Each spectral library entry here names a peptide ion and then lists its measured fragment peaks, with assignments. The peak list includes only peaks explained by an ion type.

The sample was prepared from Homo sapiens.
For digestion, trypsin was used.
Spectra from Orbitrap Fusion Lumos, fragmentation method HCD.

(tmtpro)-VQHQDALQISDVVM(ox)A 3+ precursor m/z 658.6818
173.09 [619] <y2-CH4SO>
237.09 [704] <y2>
336.16 [167] <y3>
399.23 [152] <b4++>
456.75 [466] <b5++>
457.25 [478] <b5++ 13C>
492.27 [925] <b6++>
532.34 [241] <b2>
548.81 [603] <b7++>
612.84 [999] <b8++>
761.90 [204] <b11-NH3++>
762.40 [329] <b11-NH3++ 13C>
770.41 [465] <b11++>
1096.61 [145] <b7>
Confidence: confident, 99%

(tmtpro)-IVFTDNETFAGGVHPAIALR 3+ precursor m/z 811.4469
110.07 [207] <imm(H)>
120.08 [284] <imm(F)>
175.12 [137] <y1>
244.09 [70] <int. NE>
305.21 [71] <cleaved tag>
359.24 [102] <y3>
389.24 [148] <y7++>
390.30 [81] <a1>
418.30 [326] <b1>
495.80 [116] <y10++>
517.37 [484] <b2>
531.31 [101] <y11++>
543.36 [87] <y5>
640.41 [999] <y6>
664.44 [490] <b3>
765.48 [220] <b4>
777.47 [422] <y7>
876.54 [88] <y8>
880.51 [444] <b5>
933.56 [181] <y9>
990.58 [812] <y10>
994.55 [196] <b6>
1061.62 [664] <y11>
1123.60 [218] <b7>
1206.63 [138] <b8-H2O>
1208.69 [408] <y12>
1224.64 [166] <b8>
1309.74 [229] <y13>
1371.71 [64] <b9>
Confidence: confident, 99%